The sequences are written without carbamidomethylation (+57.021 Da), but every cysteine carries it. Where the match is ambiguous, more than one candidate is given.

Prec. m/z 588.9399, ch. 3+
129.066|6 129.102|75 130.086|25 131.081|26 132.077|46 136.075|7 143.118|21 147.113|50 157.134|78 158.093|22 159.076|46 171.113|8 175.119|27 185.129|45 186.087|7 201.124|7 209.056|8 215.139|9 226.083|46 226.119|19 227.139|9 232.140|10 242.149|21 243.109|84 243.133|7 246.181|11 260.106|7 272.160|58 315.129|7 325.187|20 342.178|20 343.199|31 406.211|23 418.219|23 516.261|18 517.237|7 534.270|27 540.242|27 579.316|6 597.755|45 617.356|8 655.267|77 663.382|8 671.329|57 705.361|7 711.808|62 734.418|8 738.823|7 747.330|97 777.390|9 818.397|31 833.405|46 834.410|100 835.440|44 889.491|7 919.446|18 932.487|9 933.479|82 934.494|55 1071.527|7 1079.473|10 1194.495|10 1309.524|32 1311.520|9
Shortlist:
  TGIAIDDCTFHQCVK, 0.99
Molecular formula: C74H117N21O25S2
Error: +0.4 ppm
Explained intensity: 57%
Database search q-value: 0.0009
Protein match: MHD domain-containing protein (NEMVEDRAFT_v1g102934, A7S370)
Position in protein: 233-247
Protein's organism: Nematostella vectensis
Order not shown by the fragments: T1-G2
Fragment ions:
129.066|6[unknown] 129.102|75[y1-H2O] 130.086|25[y1-NH3] 131.081|26[a2] 132.077|46[unknown] 136.075|7[unknown] 143.118|21[internal GI-CO] 147.113|50[y1] 157.134|78[internal IA-CO] 158.093|22[unknown] 159.076|46[b2] 171.113|8[internal GI] 175.119|27[unknown] 185.129|45[internal IA] 186.087|7[unknown] 201.124|7[unknown] 209.056|8[unknown] 215.139|9[unknown] 226.083|46[unknown] 226.119|19[unknown] 227.139|9[unknown] 232.140|10[unknown] 242.149|21[internal GIA] 243.109|84[unknown] 243.133|7[unknown] 246.181|11[y2] 260.106|7[internal CV] 272.160|58[b3] 315.129|7[unknown] 325.187|20[b4-H2O] 342.178|20[unknown] 343.199|31[b4] 406.211|23[y3] 418.219|23[unknown] 516.261|18[y4-H2O] 517.237|7[unknown] 534.270|27[y4] 540.242|27[y8++] 579.316|6[unknown] 597.755|45[y9++] 617.356|8[unknown] 655.267|77[y10++] 663.382|8[unknown] 671.329|57[y5] 705.361|7[unknown] 711.808|62[y11++] 734.418|8[unknown] 738.823|7[unknown] 747.330|97[y12++] 777.390|9[unknown] 818.397|31[y6] 833.405|46[unknown] 834.410|100[unknown] 835.440|44[unknown] 889.491|7[unknown] 919.446|18[y7] 932.487|9[unknown] 933.479|82[unknown] 934.494|55[unknown] 1071.527|7[unknown] 1079.473|10[y8] 1194.495|10[y9] 1309.524|32[y10] 1311.520|9[unknown]

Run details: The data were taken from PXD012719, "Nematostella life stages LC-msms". Source species: Nematostella vectensis. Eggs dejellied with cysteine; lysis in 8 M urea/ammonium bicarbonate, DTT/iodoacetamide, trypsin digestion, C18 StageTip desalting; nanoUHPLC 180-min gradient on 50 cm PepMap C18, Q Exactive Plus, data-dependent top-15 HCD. Protein digestion was performed with trypsin. How were the ions fragmented? By HCD.